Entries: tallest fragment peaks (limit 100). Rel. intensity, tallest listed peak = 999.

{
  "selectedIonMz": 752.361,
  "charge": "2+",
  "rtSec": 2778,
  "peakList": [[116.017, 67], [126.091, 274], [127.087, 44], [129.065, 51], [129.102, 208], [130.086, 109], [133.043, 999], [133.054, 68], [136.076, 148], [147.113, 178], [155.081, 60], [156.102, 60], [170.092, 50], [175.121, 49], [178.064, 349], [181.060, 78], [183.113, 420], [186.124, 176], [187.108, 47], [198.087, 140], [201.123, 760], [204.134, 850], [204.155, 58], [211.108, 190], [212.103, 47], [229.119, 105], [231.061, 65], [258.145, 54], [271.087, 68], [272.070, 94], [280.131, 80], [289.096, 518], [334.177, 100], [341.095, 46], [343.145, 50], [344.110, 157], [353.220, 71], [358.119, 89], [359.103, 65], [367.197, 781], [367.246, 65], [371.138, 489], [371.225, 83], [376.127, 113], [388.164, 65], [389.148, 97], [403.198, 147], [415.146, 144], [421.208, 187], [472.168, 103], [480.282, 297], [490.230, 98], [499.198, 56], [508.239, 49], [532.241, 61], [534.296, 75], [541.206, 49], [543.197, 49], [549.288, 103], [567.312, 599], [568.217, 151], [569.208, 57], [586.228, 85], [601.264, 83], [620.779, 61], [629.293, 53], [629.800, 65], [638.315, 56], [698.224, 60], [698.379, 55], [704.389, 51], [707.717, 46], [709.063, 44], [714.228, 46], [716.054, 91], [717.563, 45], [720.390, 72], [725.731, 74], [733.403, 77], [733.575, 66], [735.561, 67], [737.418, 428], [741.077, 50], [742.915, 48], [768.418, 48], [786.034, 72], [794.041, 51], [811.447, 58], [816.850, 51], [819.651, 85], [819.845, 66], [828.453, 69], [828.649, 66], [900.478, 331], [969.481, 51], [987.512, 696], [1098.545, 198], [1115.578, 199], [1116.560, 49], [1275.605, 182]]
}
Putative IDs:
- EVC[Carbamidomethyl]QSYK[Acetyl]SLYGK (almost certain, 99%)
PTMs: carbamidomethylation on C3 and acetylation on K7
Monoisotopic mass: 1502.7075 Da
Explained intensity: 69%
Cleavages seen: 10 of 11
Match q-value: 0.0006
Protein match: Annexin A6 (ANXA6, P08133)
Position in protein: 57-68
Protein's organism: Homo sapiens
Observed mass: 1502.707 Da
Peptide ends: one end was not made by the enzyme
Residues whose order the peaks leave open: E1-V2
Peak labels: 126.091 Imm-K(ac)-NH3 | 129.102 y1-H2O+ | 130.086 y1-NH3+ | 133.043 Imm-C(cam) | 136.076 Imm-Y | 147.113 y1+ | 186.124 y2-H2O+ | 187.108 y2-NH3+ | 201.123 a2+ | 204.134 y2+ | 211.108 b2-H2O+ | 229.119 b2+ | 258.145 int. K[Acetyl]S | 289.096 int. C[Carbamidomethyl]Q | 334.177 int. YK[Acetyl] | 353.220 int. K[Acetyl]SL-H2O | 358.119 int. C[Carbamidomethyl]QS-H2O | 367.197 y3+ | 371.138 b3-H2O+ | 371.225 int. K[Acetyl]SL | 376.127 int. C[Carbamidomethyl]QS | 388.164 int. VC[Carbamidomethyl]Q | 389.148 b3+ | 403.198 int. SYK[Acetyl]-H2O | 421.208 int. SYK[Acetyl] | 480.282 y4+ | 499.198 b4-H2O+ | 508.239 int. SYK[Acetyl]S | 534.296 int. YK[Acetyl]SL | 549.288 y9-H2O++ | 567.312 y5+ | 586.228 b5-H2O+ | 629.293 y10-H2O++ | 629.800 y10-H2O++ isotope | 720.390 y6-NH3+ | 737.418 y6+ | 900.478 y7+ | 987.512 y8+ | 1098.545 y9-NH3+ | 1115.578 y9+ | 1275.605 y10+

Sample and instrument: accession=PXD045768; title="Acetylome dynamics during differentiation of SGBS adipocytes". The sample was taken from Homo sapiens. Peptides were generated by digestion with trypsin. Acquisition was done on Q Exactive HF.